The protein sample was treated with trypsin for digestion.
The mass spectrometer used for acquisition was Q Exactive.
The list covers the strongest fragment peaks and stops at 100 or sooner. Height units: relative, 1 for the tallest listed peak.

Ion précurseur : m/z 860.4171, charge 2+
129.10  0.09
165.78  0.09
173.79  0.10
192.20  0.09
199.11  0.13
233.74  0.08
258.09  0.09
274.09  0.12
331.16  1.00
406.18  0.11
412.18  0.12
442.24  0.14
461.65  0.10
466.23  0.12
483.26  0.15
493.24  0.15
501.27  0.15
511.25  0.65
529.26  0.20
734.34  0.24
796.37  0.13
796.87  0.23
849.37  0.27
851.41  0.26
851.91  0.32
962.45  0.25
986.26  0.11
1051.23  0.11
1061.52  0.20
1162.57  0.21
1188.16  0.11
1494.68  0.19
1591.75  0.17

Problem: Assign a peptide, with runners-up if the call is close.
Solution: KPC(cam)ATTVLDTNEQSR 99%

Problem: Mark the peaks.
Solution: y6 (734.34), y14++ (796.37), y14++ M+1 (796.87), y7 (849.37), parent-H2O++ (851.41), parent-NH3++ (851.91), y8 (962.45), y9 (1061.52), y10 (1162.57), y13 (1494.68), y14 (1591.75)

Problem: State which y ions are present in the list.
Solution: y6, y7, y8, y9, y10, y13 and y14.

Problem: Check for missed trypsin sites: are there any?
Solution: Zero missed sites.

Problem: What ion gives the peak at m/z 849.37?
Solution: What appears at m/z 849.37 is y7, namely the last 7 residues (DTNEQSR), charge 1+.